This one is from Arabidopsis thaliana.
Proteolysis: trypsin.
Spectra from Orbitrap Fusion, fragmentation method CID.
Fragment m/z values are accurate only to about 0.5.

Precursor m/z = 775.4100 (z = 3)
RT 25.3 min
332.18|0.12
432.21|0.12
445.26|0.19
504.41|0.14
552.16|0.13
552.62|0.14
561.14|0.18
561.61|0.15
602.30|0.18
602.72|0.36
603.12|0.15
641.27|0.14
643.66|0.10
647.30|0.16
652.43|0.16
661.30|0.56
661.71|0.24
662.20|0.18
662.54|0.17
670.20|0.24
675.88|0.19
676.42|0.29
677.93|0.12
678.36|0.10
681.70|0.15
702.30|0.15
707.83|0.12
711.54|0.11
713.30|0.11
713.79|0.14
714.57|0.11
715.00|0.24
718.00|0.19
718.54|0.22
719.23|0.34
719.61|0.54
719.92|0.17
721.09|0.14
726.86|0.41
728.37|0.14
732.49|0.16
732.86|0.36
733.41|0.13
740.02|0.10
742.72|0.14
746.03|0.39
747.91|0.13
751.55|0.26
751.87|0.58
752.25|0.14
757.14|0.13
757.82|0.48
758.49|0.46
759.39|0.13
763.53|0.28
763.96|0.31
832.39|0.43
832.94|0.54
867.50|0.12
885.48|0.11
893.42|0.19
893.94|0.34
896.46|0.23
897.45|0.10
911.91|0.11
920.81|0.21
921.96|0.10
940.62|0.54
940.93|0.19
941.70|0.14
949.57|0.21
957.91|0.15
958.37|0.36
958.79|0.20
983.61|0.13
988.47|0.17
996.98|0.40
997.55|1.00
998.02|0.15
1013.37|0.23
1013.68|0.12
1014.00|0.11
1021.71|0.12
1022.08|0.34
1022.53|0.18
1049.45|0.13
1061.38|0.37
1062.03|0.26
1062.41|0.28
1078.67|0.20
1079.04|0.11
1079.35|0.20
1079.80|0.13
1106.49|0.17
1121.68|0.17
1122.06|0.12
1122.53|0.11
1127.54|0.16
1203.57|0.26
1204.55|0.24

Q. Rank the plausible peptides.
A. APLQETKKPQPGSADDSEIKGK
Posterior probability: 0.99
Lower-ranked matches: none

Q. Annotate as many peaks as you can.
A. y3 at 332.18, y4 at 445.26, y12^2 at 602.72, y6 at 661.30, y14^2 at 715.00, y20^3 at 719.61, b21^3 at 726.86, y21^3 at 751.87, b16^2 at 832.39, y17^2 at 893.94, b8 at 896.46, b8+i at 897.45, b18^2 at 940.62, y18^2 at 958.37, b19^2 at 996.98, y19^2 at 1022.08, y10 at 1049.45, b20^2 at 1061.38, y20^2 at 1078.67, y11 at 1106.49, b10 at 1121.68, y12 at 1203.57, y12+i at 1204.55

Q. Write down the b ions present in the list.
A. b8, b10, b16, b18, b19, b20 and b21.

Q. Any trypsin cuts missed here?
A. Missed cleavage count: 2; located after K7 and K20.